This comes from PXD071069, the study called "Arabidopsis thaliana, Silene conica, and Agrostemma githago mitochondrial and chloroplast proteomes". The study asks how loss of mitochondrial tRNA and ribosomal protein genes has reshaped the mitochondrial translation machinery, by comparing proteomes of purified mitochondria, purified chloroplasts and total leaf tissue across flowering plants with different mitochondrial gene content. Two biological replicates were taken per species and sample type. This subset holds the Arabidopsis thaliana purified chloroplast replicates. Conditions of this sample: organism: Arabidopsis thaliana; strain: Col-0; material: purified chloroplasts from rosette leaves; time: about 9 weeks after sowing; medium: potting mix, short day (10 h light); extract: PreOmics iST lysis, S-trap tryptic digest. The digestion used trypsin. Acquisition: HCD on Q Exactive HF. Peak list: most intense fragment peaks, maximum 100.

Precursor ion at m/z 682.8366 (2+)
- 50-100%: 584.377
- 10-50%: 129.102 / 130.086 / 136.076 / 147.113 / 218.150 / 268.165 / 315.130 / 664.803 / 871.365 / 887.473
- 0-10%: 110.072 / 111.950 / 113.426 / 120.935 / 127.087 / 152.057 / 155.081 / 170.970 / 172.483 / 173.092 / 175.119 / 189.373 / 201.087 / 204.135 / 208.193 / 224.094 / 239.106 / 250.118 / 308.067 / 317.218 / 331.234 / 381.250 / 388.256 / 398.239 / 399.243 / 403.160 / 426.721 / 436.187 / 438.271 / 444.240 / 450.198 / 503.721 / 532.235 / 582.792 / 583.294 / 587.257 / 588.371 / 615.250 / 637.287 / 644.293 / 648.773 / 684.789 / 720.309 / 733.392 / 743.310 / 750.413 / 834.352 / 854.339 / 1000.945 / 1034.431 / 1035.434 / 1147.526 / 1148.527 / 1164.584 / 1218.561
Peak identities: y1 +K at 147.11, y2 +A at 218.15, y3 +L at 331.23, y6 +QQY at 750.41, y7 +H at 887.47, y7(2+) at 444.24, y9 +NY at 1164.58, y9(2+) at 582.79, b2 +AE at 201.09, b3 +N at 315.13, b5 +YH at 615.25, b6 +Q at 743.31, b7 +Q at 871.37, b7(2+) at 436.19, b8 +Y at 1034.43, b9 +L at 1147.53, b10 +A at 1218.56, y1-18 at 129.10, y1-17 at 130.09, y6-17 at 733.39, b7-17 at 854.34, a2 at 173.09, a5 at 587.26, imm(H) at 110.07, imm(Y) at 136.08, b8 isotope at 1035.43, b9 isotope at 1148.53
Peptide candidates:
- AENYHQQYLAK	high
Molecular formula: C61H89N17O19 | Calculated mass: 1363.6521 Da | Mass error: +4.8 ppm | Matched intensity: 44% | Cleavages seen: 9 of 10 | Observed mass: 1363.659 Da | Order not shown by the fragments: A1-E2